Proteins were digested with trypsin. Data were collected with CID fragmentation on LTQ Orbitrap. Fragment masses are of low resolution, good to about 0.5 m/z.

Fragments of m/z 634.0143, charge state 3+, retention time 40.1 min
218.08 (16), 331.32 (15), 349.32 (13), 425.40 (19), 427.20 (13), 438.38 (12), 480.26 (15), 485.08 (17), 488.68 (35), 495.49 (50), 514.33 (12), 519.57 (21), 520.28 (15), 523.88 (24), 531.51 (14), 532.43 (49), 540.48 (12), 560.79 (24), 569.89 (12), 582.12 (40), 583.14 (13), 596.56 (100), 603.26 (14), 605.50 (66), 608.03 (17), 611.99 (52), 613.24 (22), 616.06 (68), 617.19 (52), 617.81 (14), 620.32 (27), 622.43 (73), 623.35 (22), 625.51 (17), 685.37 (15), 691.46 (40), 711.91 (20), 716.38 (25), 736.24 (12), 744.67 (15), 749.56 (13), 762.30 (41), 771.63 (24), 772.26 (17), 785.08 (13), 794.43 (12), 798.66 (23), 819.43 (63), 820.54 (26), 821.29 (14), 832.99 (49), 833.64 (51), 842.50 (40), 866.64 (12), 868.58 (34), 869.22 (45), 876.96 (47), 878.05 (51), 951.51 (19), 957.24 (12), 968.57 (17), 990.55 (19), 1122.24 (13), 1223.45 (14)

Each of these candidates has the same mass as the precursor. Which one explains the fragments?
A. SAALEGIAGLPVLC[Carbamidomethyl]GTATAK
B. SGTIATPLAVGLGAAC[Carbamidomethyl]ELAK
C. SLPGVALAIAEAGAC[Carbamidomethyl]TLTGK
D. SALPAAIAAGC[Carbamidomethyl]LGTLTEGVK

B
The number of matched b and y ions is 2 for A, 13 for B, 3 for C and 1 for D.

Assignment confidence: confident
Identified fragments: 331.32 is y3, 620.32 is y5, 691.46 is y6, 762.30 is y7, 819.43 is y8, 495.49 is y10 2+, 685.37 is y14 2+, 736.24 is y15 2+, 771.63 is y16 2+, 968.57 is b11, 485.08 is b11 2+, 569.89 is b13 2+, 605.50 is b14 2+, 603.26 is y5-NH3, 794.43 is b9-H2O, 532.43 is b12-H2O 2+, 560.79 is b13-H2O 2+, 596.56 is b14-H2O 2+, 711.91 is b16-H2O 2+, 832.99 is b18-H2O 2+, 868.58 is b19-H2O 2+, 218.08 is y2 or a3, 820.54 is y8 M+1